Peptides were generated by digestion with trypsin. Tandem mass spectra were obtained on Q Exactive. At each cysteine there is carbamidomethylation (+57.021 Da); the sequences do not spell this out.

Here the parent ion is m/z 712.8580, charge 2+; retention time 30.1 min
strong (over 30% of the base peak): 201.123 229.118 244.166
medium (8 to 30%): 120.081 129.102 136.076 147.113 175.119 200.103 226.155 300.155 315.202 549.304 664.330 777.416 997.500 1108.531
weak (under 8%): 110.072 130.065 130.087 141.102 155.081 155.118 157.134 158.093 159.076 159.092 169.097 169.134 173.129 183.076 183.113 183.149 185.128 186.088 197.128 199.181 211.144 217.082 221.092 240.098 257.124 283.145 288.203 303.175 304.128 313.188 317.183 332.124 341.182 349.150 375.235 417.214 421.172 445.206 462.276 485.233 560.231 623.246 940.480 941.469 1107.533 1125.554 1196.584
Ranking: {"EVAQGYIDSFAPK": 0.98}
Modifications: none; Share of listed intensity explained: 80%; Bond coverage: 11 of 12; Cleavage: one end was not made by the enzyme
Interpreted peaks: F immonium 120.081, y1-18 129.102, y1-17 130.087, Y immonium 136.076, int AP-28 141.102, y1 147.113, int QG-28 158.093, int AP 169.097, int QG 186.088, int AQ 200.103, a2 201.123, int GY 221.092, y2-18 226.155, b2 229.118, y2 244.166, int AQG 257.124, b3 300.155, y3 315.202, int QGY 349.150, int DSFA 421.172, y4 462.276, b5 485.233, y5 549.304, y6 664.330, y7 777.416, y8 940.480, y9 997.500, y10-17 1108.531, y10 1125.554, y11 1196.584